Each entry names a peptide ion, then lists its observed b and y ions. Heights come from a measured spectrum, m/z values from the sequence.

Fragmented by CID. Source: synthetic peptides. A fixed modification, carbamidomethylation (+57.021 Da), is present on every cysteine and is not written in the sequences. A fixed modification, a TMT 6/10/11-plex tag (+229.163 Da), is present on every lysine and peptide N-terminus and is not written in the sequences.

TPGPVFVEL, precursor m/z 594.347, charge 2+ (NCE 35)
261.14  24 [y2]
331.22  45 [b1]
360.21  15 [y3]
485.29  3 [b3]
507.28  21 [y4]
681.41  48 [b5]
828.48  52 [b6]
857.48  39 [y8]
927.55  100 [b7]
1056.59  9 [b8]

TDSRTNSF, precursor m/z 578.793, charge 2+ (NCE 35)
253.12  2 [y2]
331.22  4 [b1]
345.19  6 [b4++]
356.17  1 [y6++]
395.72  2 [b5++]
446.24  100 [b2]
452.74  7 [b6++]
496.25  14 [b7++]
533.28  4 [b3]
689.38  1 [b4]
711.34  90 [y6]
826.37  4 [y7]

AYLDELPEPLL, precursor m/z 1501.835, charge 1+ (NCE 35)
464.27  6 [b2]
568.33  2 [y5]
577.35  9 [b3]
681.42  1 [y6]
692.38  61 [b4]
821.42  66 [b5]
934.51  100 [b6]
1031.56  3 [b7]
1160.60  37 [b8]
1257.66  3 [b9]
1370.74  8 [b10]

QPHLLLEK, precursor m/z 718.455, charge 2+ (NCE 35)
358.23  49 [b1]
376.28  19 [y1]
455.28  1 [b2]
491.32  2 [y6++]
505.32  16 [y2]
530.82  2 [b7++]
539.84  17 [y7++]
592.34  10 [b3]
618.40  23 [y3]
705.42  13 [b4]
731.49  25 [y4]
818.51  14 [b5]
844.57  19 [y5]
931.59  8 [b6]
981.63  5 [y6]
1060.64  14 [b7]
1078.68  100 [y7]

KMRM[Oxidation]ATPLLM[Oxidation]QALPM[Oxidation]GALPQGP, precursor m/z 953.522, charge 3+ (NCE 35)
398.20  11 [y4]
511.29  1 [y5]
597.35  1 [b6++]
702.42  1 [b8++]
758.96  2 [b9++]
832.48  1 [b10++]
883.43  11 [y9]
896.51  9 [b11++]
932.02  14 [b12++]
988.57  34 [b13++]
1110.61  3 [b15++]
1139.12  1 [b16++]
1174.64  12 [b17++]
1231.18  100 [b18++]
1343.74  1 [b20++]

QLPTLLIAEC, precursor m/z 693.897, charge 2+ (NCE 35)
308.09  14 [y2]
358.23  5 [b1]
379.13  40 [y3]
471.31  7 [b2]
492.21  21 [y4]
568.37  23 [b3]
605.30  58 [y5]
669.41  7 [b4]
718.38  5 [y6]
782.50  19 [b5]
895.58  44 [b6]
916.48  12 [y8]
1008.67  100 [b7]
1079.70  40 [b8]
1208.75  26 [b9]

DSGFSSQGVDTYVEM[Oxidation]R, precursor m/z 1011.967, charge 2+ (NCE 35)
345.20  10 [b1]
636.32  10 [b4]
723.35  10 [b5]
814.38  40 [y6]
938.44  20 [b7]
1094.53  20 [b9]
1209.56  100 [b10]
1701.78  20 [b14]

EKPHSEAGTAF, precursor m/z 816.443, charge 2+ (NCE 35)
359.21  9 [b1]
466.23  2 [y5]
519.31  11 [b5++]
583.83  58 [b6++]
595.27  2 [y6]
619.35  40 [b7++]
637.34  2 [y10++]
647.86  48 [b8++]
682.30  3 [y7]
698.39  62 [b9++]
716.47  33 [b2]
733.90  100 [b10++]
916.42  17 [y9]
950.58  12 [b4]
1037.61  3 [b5]
1166.66  4 [b6]
1237.69  3 [b7]
1273.67  5 [y10]
1294.72  1 [b8]

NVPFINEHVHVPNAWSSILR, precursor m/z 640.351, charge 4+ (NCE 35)
288.20  2 [y2]
381.22  3 [y6++]
401.29  2 [y3]
443.28  5 [b2]
472.92  5 [b10+++]
488.32  13 [y4]
505.94  4 [y13+++]
538.30  1 [b12+++]
571.82  5 [y10++]
575.35  44 [y5]
576.31  19 [b13+++]
586.97  3 [y15+++]
590.82  16 [b8++]
599.99  46 [b14+++]
624.67  7 [y16+++]
662.02  12 [b15+++]
687.40  10 [b4]
689.88  2 [y12++]
691.03  8 [b16+++]
708.88  38 [b10++]
720.04  1 [b17+++]
739.06  1 [y19+++]
757.73  2 [b18+++]
758.42  100 [b11++]
761.43  19 [y6]
795.43  2 [b19+++]
800.49  3 [b5]
822.93  2 [y14++]
832.47  7 [y7]
863.96  6 [b13++]
879.96  10 [y15++]
899.48  26 [b14++]
936.50  3 [y16++]
946.51  4 [y8]
992.52  2 [b15++]
1043.56  7 [y9]